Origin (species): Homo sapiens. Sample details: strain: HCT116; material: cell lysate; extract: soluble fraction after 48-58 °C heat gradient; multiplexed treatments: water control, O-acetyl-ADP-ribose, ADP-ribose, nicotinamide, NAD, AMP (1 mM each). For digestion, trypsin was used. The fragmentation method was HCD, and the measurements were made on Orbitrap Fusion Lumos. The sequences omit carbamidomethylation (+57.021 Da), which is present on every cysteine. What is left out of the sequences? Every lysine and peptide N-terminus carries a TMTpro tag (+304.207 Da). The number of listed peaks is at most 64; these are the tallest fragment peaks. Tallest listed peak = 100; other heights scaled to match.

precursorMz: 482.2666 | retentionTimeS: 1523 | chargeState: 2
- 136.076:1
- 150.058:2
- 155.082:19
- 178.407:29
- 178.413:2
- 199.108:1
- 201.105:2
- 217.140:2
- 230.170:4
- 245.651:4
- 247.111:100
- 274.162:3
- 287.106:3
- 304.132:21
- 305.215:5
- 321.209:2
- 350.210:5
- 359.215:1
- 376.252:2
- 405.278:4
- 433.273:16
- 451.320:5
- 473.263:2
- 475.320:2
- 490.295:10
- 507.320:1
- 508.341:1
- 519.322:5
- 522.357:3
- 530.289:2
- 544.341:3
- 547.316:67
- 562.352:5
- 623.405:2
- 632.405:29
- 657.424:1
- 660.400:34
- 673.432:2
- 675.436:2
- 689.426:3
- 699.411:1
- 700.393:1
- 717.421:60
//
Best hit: QGGLGPM
Certainty: secure, 99%
Modified residues: only the fixed ones
Precursor mass error: +0.7 ppm
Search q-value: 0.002
Taxon: Homo sapiens
Fragment ions:
150.058	y1
247.111	y2
304.132	y3
433.273	b1
490.295	b2
547.316	b3
660.400	b4
717.421	b5
530.289	b3-NH3
699.411	b5-H2O
700.393	b5-NH3
405.278	a1
519.322	a3
632.405	a4
689.426	a5
473.263	p-H2O++
155.082	int. GP
305.215	tag ion